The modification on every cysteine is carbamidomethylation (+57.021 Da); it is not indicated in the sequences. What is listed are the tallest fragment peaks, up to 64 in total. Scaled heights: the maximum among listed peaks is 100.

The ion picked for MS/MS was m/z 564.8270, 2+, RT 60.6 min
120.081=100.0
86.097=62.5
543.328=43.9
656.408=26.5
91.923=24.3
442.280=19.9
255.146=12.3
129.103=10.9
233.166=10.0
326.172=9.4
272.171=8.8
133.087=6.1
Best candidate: (-17.03)-QTLFITGLPR (secure, 99%)
Modified residues: cyclisation to pyroglutamate on the N-terminus; Formula: C53H85N13O14; Error: +4.9 ppm; Backbone bonds with an ion: 5 of 9; Protein: Mechanosensitive cation channel TMEM63A (Tmem63a, Q91YT8); Location: 227-236; Residues the ladder does not order: Q1-L3, G7-L8, P9-R10
Assignments:
- Imm-L/I, 86.097
- Imm-F, 120.081
- y2-NH3, 255.146
- y2, 272.171
- b3, 326.172
- y4, 442.280
- y5, 543.328
- y6, 656.408

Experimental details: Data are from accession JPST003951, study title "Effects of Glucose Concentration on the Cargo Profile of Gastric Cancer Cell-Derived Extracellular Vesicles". Species: Mus musculus. Peptides were generated by digestion with trypsin. Analysis was carried out on Q Exactive.